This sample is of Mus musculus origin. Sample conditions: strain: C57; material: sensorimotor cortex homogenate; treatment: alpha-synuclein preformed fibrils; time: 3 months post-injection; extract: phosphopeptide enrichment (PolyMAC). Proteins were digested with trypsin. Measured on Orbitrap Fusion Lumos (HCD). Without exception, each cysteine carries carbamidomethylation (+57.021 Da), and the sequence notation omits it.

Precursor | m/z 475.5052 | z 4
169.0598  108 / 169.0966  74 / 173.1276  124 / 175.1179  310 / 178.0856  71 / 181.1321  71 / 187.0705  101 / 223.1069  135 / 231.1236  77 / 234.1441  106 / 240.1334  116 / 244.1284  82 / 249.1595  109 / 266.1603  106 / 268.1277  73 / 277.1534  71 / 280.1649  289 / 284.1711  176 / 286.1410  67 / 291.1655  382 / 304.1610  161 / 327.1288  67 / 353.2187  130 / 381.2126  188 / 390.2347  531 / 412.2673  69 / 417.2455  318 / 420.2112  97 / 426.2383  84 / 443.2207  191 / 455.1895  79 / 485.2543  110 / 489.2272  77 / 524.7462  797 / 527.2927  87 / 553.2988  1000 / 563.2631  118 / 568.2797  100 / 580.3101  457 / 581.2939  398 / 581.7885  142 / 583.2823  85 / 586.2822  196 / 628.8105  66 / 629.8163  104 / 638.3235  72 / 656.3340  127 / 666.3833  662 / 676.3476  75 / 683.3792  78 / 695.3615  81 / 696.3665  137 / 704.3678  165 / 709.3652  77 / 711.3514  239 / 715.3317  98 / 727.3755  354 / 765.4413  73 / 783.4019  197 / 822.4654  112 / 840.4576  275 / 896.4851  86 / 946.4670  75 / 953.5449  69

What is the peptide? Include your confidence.
YSLKPNDQILAEDKHK (high)

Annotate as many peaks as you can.
727.3755 is y6; 840.4576 is y7; 284.1711 is y2; 704.3678 is y12^2+; 223.1069 is a2; 656.3340 is y5; 266.1603 is y2-H2O; 527.2927 is y4; 695.3615 is y12-H2O^2+; 709.3652 is y6-H2O; 946.4670 is b8; 638.3235 is y5-H2O; 412.2673 is y3; 953.5449 is y8
Likely co-fragmented peptide: EGVLYVGSK, charge 2, m/z 476.26; its peaks: 187.0705 is b2; 234.1441 is y2; 286.1410 is b3; 291.1655 is y3; 390.2347 is y4; 553.2988 is y5; 666.3833 is y6